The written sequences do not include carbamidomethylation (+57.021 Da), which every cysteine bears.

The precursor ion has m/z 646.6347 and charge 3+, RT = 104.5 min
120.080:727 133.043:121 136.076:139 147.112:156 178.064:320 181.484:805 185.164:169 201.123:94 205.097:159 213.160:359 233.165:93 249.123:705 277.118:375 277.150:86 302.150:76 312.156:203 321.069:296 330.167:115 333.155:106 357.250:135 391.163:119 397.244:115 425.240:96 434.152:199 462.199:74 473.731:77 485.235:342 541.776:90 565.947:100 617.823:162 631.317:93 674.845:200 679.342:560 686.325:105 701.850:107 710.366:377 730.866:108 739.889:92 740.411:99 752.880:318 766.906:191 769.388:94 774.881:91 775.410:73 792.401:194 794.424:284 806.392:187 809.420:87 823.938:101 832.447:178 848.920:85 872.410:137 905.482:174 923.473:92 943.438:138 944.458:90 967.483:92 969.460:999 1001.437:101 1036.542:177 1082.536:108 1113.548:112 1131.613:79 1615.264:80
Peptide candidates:
1. CCLFPFGLHCTGMPIK | very high
Mods: only the fixed ones
Chemical formula: C86H132N22O21S4
Theoretical neutral mass: 1936.8820 Da
Mass error: +0.1 ppm
Share of listed intensity explained: 25%
Backbone bonds with an ion: 8 of 15
Protein match: Leucine--tRNA ligase, cytoplasmic (LARS1, Q9P2J5)
Position in protein: 83-98
Species: Homo sapiens
Measured neutral mass: 1936.882 Da
Stretches of unproven order: P5-F6, G7-L8, C10-M13, P14-I15
Annotation:
- 120.08: imm F
- 133.04: a1
- 147.11: y1
- 302.15: PFG internal
- 321.07: b2
- 357.25: y3
- 434.15: b3
- 679.34: y12^2
- 752.88: y13^2
- 806.39: y7
- 809.42: y14^2
- 943.44: y8
- 1113.55: y10

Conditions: Organism of origin: Homo sapiens. Conditions of this sample: strain: HEK293T; material: cells; genotype: overexpression of FLAG-tagged LARS; extract: anti-FLAG affinity purification, in-gel digest of LARS band. Cleavage enzyme: trypsin. The peptides were measured on Orbitrap Eclipse.